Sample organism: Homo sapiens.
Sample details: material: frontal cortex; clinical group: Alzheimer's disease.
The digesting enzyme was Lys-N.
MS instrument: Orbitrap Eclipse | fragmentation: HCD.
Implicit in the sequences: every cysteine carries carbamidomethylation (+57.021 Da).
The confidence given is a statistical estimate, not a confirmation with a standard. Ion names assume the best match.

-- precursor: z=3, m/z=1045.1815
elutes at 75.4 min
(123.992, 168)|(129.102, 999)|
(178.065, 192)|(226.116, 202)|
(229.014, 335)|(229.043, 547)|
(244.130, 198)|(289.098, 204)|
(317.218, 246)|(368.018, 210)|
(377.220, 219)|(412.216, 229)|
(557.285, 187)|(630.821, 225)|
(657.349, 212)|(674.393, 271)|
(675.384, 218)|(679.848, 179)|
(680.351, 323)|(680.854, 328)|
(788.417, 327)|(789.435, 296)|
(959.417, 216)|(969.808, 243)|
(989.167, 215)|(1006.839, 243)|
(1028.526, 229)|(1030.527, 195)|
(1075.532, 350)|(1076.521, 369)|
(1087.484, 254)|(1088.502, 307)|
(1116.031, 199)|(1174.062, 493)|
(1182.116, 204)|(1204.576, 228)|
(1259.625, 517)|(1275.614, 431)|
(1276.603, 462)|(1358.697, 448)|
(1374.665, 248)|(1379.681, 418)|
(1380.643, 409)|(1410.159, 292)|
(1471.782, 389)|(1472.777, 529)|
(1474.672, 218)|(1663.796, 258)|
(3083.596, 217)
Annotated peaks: 317.218 = y3 | 1075.532 = y10 | 1204.576 = y11 | 1275.614 = y12 | 1374.665 = y13 | 377.220 = b3 | 674.393 = b6 | 788.417 = b7 | 1259.625 = b12 | 1358.697 = b13 | 679.848 = b13++ | 1471.782 = b14 | 1116.031 = b21++ | 657.349 = b6-NH3 | 557.285 = b11-NH3++ | 412.216 = internal PTVN | 1472.777 = b14 13C
Top hit: KTFPTVNPSTGEVICQVAEGDKEDVDKAV, fairly high
Mods: only the fixed ones
Molecular formula: C134H217N35O49S
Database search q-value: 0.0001
Observed mass: 3132.523 Da